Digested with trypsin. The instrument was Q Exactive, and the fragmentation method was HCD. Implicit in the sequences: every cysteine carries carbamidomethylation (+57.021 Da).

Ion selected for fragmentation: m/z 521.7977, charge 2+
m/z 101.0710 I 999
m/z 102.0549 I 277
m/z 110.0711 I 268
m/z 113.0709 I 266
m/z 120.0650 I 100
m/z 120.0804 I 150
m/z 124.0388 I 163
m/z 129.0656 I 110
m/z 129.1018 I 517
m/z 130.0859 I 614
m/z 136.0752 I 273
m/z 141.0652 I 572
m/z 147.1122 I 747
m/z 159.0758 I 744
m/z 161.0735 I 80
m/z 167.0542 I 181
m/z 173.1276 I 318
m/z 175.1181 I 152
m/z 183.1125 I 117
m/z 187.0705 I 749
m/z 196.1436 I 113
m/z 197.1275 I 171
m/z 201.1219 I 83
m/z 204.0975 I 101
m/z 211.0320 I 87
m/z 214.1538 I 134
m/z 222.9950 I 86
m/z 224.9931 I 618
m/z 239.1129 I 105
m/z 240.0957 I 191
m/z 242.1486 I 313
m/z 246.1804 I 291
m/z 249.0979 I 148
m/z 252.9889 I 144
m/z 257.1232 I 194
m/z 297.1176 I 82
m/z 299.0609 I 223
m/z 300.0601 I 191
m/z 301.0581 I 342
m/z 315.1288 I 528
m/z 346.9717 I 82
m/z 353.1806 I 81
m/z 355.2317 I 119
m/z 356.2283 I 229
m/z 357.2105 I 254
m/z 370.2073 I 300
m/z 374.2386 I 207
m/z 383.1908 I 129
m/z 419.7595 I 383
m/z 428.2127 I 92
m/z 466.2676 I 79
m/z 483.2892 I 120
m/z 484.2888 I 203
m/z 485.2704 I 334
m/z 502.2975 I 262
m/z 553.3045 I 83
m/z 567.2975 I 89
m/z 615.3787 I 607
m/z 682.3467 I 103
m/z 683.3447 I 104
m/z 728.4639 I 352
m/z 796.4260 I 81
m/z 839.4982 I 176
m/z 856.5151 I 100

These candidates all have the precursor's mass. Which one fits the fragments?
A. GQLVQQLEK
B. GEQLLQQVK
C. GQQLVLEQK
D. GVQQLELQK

B
Matching the b and y ions to the spectrum gives 1 for A, 10 for B, 1 for C and 1 for D.

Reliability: 0.99
Assigned peaks: 147.1122: y1 | 246.1804: y2 | 374.2386: y3 | 502.2975: y4 | 615.3787: y5 | 728.4639: y6 | 856.5151: y7 | 187.0705: b2 | 315.1288: b3 | 428.2127: b4 | 129.1018: y1-H2O | 130.0859: y1-NH3 | 356.2283: y3-H2O | 357.2105: y3-NH3 | 484.2888: y4-H2O | 485.2704: y4-NH3 | 839.4982: y7-NH3 | 297.1176: b3-H2O | 159.0758: a2 | 214.1538: internal-QL-CO | 242.1486: internal-QL | 257.1232: internal-QQ | 355.2317: internal-QLL | 370.2073: internal-LQQ | 483.2892: internal-QLLQ | 101.0710: imm Q | 102.0549: imm E